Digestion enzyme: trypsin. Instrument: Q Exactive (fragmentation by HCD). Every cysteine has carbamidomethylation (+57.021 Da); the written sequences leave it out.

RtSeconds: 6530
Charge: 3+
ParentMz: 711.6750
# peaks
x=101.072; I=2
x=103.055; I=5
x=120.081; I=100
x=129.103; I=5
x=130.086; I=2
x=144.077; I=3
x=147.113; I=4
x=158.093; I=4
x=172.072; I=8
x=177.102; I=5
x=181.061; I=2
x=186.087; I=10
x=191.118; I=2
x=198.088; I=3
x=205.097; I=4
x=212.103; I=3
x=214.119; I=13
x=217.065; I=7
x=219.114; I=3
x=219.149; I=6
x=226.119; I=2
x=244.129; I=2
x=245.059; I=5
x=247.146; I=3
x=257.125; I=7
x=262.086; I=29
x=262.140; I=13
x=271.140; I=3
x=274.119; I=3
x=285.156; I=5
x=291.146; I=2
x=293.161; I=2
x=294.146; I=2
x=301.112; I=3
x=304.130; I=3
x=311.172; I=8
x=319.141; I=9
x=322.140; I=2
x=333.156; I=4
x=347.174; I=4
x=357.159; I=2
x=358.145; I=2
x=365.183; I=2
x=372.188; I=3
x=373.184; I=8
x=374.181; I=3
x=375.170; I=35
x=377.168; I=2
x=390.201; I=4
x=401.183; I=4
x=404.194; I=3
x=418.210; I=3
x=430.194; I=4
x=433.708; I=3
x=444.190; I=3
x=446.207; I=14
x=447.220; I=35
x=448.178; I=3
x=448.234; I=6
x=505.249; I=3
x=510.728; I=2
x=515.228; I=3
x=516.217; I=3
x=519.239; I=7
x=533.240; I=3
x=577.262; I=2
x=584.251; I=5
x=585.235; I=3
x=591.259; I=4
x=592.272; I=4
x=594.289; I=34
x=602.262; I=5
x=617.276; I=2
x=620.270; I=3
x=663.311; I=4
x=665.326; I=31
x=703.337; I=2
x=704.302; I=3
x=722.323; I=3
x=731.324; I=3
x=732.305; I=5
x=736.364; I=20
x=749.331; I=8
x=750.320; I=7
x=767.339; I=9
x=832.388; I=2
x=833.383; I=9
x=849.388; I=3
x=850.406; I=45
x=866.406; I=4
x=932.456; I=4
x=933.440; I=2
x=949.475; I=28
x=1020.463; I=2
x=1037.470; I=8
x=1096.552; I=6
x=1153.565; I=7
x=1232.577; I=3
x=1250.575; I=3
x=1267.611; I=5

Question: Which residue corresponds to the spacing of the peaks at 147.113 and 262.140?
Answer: The separation is 115.027, consistent with aspartate (D) at residue mass 115.027.

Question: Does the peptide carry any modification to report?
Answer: Reportable modification: yes; oxidation on M1.

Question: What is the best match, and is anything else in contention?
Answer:
1) M(ox)NLASSFVNGFVNAAFGQDK	99%

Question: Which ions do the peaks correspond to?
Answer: 120.081 imm. F; 850.406 y8; 375.170 b3; 447.220 y4; 594.289 y5; 665.326 y6; 262.086 b2; 949.475 y9; 736.364 y7; 446.207 b4; 262.140 y2; 214.119 VN internal; 186.087 NA internal; 833.383 y8-NH3; 319.141 NGF internal; 767.339 b7; 311.172 b3-CH4SO; 172.072 NG internal; 1037.470 b10; 749.331 b7-H2O; 1153.565 y11; 750.320 b7-NH3; 257.125 NAA internal; 219.149 FV-CO internal; 1096.552 y10; 1267.611 y12; 245.059 b2-NH3; 129.103 y1-H2O; 602.262 b6-H2O; 177.102 GF-CO internal; 285.156 VNA internal; 347.174 a3; 592.272 a6; 932.456 y9-NH3; 158.093 NA-CO internal; 205.097 GF internal; 333.156 FGQ internal; 390.201 y3; 147.113 y1; 430.194 y4-NH3; 866.406 b8; 247.146 FV internal; 372.188 y3-H2O; 515.228 b5-H2O; 301.112 GQD internal; 198.088 b2-CH4SO; 620.270 b6; 404.194 NAAF internal; 271.140 VNG internal; 533.240 b5; 849.388 b8-NH3; 1250.575 y12-NH3; 144.077 NG-CO internal; 304.130 SSF-H2O internal; 219.114 AF internal; 418.210 a4; 516.217 b5-NH3; 577.262 y5-NH3; 101.072 imm. Q; 130.086 y1-NH3; 357.159 b3-H2O; 244.129 y2-H2O; 358.145 b3-NH3; 703.337 b7-CH4SO; 191.118 AF-CO internal; 322.140 SSF internal; 832.388 y8-H2O

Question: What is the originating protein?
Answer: 26S proteasome non-ATPase regulatory subunit 2 (PSMD2, Q13200), residues 370 to 389.

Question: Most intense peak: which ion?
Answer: The peak at m/z 120.081 belongs to imm. F, i.e. the immonium ion of phenylalanine.